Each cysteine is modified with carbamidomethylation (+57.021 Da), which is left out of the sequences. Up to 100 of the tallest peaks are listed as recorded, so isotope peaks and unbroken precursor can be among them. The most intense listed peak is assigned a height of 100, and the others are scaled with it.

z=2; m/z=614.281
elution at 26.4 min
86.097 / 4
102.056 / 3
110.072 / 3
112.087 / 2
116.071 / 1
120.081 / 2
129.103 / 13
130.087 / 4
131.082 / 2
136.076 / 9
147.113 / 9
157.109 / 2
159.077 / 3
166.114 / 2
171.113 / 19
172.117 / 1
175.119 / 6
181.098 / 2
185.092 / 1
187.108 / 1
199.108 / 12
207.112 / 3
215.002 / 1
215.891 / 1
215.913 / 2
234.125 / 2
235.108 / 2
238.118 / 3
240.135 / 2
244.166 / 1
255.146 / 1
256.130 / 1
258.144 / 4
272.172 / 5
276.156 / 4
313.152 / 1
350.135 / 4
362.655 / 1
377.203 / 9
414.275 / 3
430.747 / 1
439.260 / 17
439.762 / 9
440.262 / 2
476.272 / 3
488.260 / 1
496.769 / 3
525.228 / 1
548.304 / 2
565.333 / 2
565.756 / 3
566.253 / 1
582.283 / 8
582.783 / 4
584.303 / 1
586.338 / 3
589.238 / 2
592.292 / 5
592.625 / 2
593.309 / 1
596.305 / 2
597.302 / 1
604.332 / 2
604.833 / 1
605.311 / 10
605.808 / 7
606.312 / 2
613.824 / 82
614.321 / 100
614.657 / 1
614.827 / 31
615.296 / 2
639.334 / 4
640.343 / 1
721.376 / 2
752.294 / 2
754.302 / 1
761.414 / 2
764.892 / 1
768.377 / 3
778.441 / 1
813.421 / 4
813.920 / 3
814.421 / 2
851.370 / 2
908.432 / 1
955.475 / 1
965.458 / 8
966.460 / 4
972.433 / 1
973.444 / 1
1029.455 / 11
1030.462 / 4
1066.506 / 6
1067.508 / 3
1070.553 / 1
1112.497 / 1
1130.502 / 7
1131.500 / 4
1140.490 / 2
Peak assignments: 147.113 y1, 276.156 y2, 377.203 y3, 476.272 y4, 639.334 y5, 768.377 y6, 972.433 y8, 1029.455 y9, 1130.502 y10, 565.756 y10++, 199.108 b2, 256.130 b3, 313.152 b4, 752.294 b7, 851.370 b8, 129.103 y1-H2O, 130.087 y1-NH3, 258.144 y2-H2O, 908.432 y8-CH4SO, 965.458 y9-CH4SO, 1066.506 y10-CH4SO, 1112.497 y10-H2O, 181.098 b2-H2O, 238.118 b3-H2O, 525.228 b6-CH4SO, 171.113 a2, 582.283 precursor-CH4SO++, 102.056 E immonium, 136.076 Y immonium, 172.117 a2 iso1, 566.253 y10++ iso1, 582.783 precursor-CH4SO++ iso1, 640.343 y5 iso1, 966.460 y9-CH4SO iso1, 973.444 y8 iso1, 1030.462 y9 iso1, 1067.508 y10-CH4SO iso1, 1131.500 y10 iso1
Matches: {"PTGGM(ox)EYVTEK": "99%"}
Modifications: oxidation on M5 | Order taken from the database: none

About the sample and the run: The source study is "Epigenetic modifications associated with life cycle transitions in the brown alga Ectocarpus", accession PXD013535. The sample material stems from Ectocarpus siliculosus. Recorded for this sample: strain: Ec32; material: histones from isolated nuclei; extract: acid-extracted histones, SDS-PAGE gel band, protease digest. The proteins were cleaved with trypsin. Acquired on Q Exactive HF-X with HCD.